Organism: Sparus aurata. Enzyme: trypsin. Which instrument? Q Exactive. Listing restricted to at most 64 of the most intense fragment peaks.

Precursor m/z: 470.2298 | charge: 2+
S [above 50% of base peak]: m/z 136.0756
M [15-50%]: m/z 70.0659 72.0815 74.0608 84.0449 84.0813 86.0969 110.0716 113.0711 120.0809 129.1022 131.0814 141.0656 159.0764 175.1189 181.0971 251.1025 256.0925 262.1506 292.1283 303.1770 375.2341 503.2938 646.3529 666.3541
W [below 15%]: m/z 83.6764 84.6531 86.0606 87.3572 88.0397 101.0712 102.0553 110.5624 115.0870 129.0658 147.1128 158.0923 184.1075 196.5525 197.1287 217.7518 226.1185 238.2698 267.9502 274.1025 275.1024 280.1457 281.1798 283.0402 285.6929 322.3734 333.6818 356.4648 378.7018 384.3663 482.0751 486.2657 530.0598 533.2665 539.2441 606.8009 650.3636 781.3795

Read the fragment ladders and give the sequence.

The precursor has m/z 470.2298 and charge 2+, which gives a neutral mass of 938.445 Da.

Start at 19.018 (water plus a proton) and follow the y series from the C-terminus:
y1 175.1189: +156.1011 = R
y2 262.1506: +87.0317 = S
y3 375.2341: +113.0835 = L/I
y4 503.2938: +128.0597 = Q
y5 666.3541: +163.0603 = Y
y6 781.3795: +115.0254 = D
From the last y ion to the whole peptide (MH+): 158.07 = maybe A + S, or G + T; order not shown

b series | from N-terminus | start H+ (1.007):
b2 159.0764: +158.0691 = maybe A + S, or G + T; order not shown
b3 274.1025: +115.0261 = D

Putting the steps together: <gap 158.0691>DYQLSR. This is not a full sequence. L is written for L/I.

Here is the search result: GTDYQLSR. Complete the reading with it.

The gap of 158.0691 is GT, calculated 158.069.
Total: 938.446 Da calculated, 938.445 Da from the precursor.

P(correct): 0.99
Peak assignments:
| m/z | ion |
|---|---|
| 175.1189 | y1 |
| 262.1506 | y2 |
| 375.2341 | y3 |
| 503.2938 | y4 |
| 666.3541 | y5 |
| 333.6818 | y5++ |
| 781.3795 | y6 |
| 159.0764 | b2 |
| 274.1025 | b3 |
| 158.0923 | y1-NH3 |
| 486.2657 | y4-NH3 |
| 141.0656 | b2-H2O |
| 256.0925 | b3-H2O |
| 131.0814 | a2 |
| 292.1283 | internal YQ |
| 74.0608 | imm(T) |
| 84.0449 | imm(Q-NH3) |
| 86.0969 | imm(L/I) |
| 88.0397 | imm(D) |
| 101.0712 | imm(Q) |
| 136.0756 | imm(Y) |